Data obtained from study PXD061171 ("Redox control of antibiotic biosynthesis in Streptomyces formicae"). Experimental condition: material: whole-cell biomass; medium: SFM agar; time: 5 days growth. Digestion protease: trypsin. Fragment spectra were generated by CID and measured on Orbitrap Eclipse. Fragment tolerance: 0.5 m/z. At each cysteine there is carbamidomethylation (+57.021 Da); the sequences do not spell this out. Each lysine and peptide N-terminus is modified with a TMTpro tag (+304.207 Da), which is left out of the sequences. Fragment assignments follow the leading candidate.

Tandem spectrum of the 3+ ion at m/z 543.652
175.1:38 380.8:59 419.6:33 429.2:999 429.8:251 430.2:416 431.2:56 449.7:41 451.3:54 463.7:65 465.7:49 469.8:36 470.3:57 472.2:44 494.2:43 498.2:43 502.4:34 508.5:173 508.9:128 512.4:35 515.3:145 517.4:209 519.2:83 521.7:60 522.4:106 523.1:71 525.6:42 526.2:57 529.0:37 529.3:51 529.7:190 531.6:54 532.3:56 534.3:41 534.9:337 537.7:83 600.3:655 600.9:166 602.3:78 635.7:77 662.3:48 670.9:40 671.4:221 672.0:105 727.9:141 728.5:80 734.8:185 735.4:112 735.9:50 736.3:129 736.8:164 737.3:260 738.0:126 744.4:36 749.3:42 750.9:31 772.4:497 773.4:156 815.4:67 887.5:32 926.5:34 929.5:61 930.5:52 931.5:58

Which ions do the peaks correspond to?
| m/z | ion |
|---|---|
| 175.1 | y1 |
| 429.2 | b5++ |
| 515.3 | b2-NH3 |
| 532.3 | b2 |
| 537.7 | prec-H2O+++ |
| 600.3 | b9++ |
| 602.3 | y6 |
| 671.4 | b11++ |
| 727.9 | b12++ |
| 772.4 | y8 |
| 773.4 | y8 iso1 |
| 887.5 | y9 |

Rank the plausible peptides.
RAPLDGLGDAALR [near certain]

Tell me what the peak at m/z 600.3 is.
You are looking at b9++ at m/z 600.3, which corresponds to the first 9 residues (RAPLDGLGD), charge 2+.

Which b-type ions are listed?
b2, b5, b9, b11 and b12.

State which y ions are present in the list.
y1, y6, y8 and y9.